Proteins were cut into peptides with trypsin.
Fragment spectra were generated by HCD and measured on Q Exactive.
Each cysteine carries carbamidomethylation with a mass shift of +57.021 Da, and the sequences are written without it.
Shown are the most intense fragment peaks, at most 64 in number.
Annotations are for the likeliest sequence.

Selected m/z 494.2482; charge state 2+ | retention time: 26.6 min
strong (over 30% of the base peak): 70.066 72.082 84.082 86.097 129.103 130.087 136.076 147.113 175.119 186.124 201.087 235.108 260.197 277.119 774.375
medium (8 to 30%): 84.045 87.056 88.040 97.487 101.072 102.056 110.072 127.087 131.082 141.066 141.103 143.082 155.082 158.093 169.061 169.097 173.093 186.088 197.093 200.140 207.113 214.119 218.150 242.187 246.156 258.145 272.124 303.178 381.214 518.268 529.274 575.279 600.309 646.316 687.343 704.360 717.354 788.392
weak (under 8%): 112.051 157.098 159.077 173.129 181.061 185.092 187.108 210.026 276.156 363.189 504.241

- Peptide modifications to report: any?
  The answer is no.

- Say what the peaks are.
  175.119 y1 +R; 246.156 y2 +A; 529.274 y5 +GPE; 600.309 y6 +A; 687.343 y7 +S; 774.375 y8 +S; 214.119 b2 +NV; 158.093 y1-NH3; 197.093 b2-NH3; 87.056 a1; 186.124 a2; 70.066 immonium P; 72.082 immonium V; 84.045 immonium E-H2O; 102.056 immonium E

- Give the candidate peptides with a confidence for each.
  NVSSAGPEAR - 0.99

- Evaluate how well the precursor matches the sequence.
  Since the calculated m/z is 494.2463, the error works out to +3.8 ppm.